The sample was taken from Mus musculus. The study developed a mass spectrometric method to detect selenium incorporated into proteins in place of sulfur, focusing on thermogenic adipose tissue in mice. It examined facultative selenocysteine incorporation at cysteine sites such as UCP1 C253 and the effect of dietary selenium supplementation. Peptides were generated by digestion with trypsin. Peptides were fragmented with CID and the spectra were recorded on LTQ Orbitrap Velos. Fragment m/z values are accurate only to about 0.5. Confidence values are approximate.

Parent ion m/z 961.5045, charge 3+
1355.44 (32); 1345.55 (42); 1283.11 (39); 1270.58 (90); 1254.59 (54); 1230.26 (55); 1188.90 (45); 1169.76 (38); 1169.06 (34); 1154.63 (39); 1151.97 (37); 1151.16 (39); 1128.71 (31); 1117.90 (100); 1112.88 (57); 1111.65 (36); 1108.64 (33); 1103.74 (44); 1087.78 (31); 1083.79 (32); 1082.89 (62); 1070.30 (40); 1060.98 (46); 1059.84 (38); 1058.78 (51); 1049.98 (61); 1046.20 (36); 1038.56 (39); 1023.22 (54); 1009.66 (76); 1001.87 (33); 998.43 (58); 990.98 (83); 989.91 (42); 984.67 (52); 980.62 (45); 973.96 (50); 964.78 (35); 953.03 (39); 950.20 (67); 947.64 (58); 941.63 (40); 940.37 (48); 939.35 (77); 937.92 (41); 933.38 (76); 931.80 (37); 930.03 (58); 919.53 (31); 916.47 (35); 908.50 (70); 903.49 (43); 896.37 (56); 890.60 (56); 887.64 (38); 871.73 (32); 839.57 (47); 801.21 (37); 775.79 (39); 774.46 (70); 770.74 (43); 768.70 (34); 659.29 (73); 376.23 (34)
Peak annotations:
y1	376.23
y4 or y16^3	659.29
y5	774.46
y6	887.64
b6	908.50
b15^2	930.03
b16^2	998.43
y17^2	1038.56
b18^2	1112.88
b19^2	1169.06
y21^2	1270.58
Best match: [TMT6plex]-NNFSDTGNFGFGIQ[Deamidated]EHIDLGIK[TMT6plex]
Confidence in the match: very low, 20%
Other possibilities: [TMT6plex]-NNFSDTGN[Deamidated]FGFGIQEHIDLGIK[TMT6plex] [very low, 15%]; [TMT6plex]-NNFSDTGNFGFGIQEHIDLGIK[TMT6plex] as its M+1 isotope [very low, 5%]; another sequence or form [low, 60%]
Observed mass: 2881.492 Da